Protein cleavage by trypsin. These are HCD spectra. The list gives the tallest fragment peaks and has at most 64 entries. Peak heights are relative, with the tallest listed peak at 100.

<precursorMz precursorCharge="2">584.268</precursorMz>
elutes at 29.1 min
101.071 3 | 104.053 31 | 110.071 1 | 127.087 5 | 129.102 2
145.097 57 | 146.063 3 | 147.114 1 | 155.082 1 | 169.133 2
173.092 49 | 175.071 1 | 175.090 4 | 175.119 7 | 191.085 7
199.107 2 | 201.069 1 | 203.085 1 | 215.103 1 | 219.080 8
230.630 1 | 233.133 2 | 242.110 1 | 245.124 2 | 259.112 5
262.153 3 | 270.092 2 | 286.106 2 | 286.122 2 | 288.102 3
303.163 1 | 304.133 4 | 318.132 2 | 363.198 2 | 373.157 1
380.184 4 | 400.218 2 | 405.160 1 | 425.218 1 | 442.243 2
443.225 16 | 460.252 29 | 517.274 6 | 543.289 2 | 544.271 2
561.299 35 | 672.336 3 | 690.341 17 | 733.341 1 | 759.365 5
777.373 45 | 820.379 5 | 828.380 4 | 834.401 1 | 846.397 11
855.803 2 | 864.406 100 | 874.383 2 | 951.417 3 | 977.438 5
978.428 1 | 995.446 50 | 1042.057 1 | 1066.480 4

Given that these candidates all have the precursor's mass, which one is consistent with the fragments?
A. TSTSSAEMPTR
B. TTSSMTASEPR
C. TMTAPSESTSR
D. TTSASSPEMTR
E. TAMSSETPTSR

Result: E, TAMSSETPTSR.

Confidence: 99%
Fragment assignments:
| m/z | ion |
|---|---|
| 104.053 | imm. M |
| 145.097 | a2 |
| 155.082 | b2-H2O |
| 173.092 | b2 |
| 175.071 | internal-SS |
| 175.090 | internal-AM-CO |
| 175.119 | y1 |
| 191.085 | internal-MS-CO |
| 199.107 | internal-TP |
| 201.069 | internal-MS-H2O |
| 203.085 | internal-AM |
| 219.080 | internal-MS |
| 245.124 | y2-NH3 |
| 262.153 | y2 |
| 286.122 | b3-H2O |
| 304.133 | b3 |
| 318.132 | internal-SET |
| 363.198 | y3 |
| 373.157 | b4-H2O |
| 380.184 | y7-H2O²⁺ |
| 405.160 | internal-SSET |
| 442.243 | y4-H2O |
| 443.225 | y4-NH3 |
| 460.252 | y4 |
| 543.289 | y5-H2O |
| 544.271 | y5-NH3 |
| 561.299 | y5 |
| 672.336 | y6-H2O |
| 690.341 | y6 |
| 759.365 | y7-H2O |
| 777.373 | y7 |
| 846.397 | y8-H2O |
| 864.406 | y8 |
| 977.438 | y9-H2O |
| 978.428 | y9-NH3 |
| 995.446 | y9 |
| 1066.480 | y10 |